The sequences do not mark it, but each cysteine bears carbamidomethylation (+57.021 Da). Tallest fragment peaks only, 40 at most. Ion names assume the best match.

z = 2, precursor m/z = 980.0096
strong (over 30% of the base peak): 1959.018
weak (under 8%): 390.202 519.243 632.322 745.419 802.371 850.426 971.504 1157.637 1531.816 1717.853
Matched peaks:
390.202	y(3) +NTR
519.243	y(4) +E
632.322	y(5) +L
745.419	y(6) +L
1157.637	y(10)
1531.816	y(13) +MKD
1717.853	y(15) +AD
802.371	b(8)
850.426	y(15)-H2O^2+
971.504	prec-NH3^2+
Interpretation: AAVADMKDGEIILLENTR [90%]
Precursor mass error: -4.9 ppm | Share of listed intensity explained: 15% | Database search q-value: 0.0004

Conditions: Enzyme used for proteolysis: trypsin.